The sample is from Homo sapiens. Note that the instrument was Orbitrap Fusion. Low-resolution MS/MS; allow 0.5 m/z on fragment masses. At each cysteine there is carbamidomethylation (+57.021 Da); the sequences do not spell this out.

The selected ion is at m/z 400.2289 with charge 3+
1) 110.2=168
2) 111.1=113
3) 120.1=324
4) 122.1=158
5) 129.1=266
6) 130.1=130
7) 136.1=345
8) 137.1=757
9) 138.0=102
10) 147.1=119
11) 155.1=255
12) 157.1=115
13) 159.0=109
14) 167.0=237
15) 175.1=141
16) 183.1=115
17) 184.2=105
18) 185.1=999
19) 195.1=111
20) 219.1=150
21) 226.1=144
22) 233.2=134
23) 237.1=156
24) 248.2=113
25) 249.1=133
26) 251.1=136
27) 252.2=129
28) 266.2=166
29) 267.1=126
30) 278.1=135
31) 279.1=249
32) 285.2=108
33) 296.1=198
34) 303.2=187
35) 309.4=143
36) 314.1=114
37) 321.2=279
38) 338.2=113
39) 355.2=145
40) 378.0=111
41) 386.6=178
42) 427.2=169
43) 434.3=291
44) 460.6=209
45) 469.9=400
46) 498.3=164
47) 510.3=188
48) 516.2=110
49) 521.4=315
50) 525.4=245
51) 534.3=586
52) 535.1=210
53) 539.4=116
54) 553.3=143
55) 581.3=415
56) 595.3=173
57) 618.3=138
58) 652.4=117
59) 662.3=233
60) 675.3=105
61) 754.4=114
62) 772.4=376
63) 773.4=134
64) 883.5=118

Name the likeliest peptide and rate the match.
MER[+10.0083]PGPSLK[+8.0142]R[+10.0083] (99%)

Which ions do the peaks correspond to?
185.1,y1
303.2,y2-18
321.2,y2
338.2,y6(2+)
427.2,b3
434.3,y3
469.9,y8(2+)
521.4,y4
534.3,y9(2+)
581.3,b5
618.3,y5
675.3,y6
772.4,y7
773.4,y7 iso1

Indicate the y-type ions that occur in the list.
y1, y2, y3, y4, y5, y6, y7, y8 and y9.

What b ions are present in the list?
b3 and b5.

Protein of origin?
Inositol-3-phosphate synthase 1 (ISYNA1, Q9NPH2), residues 508 to 517.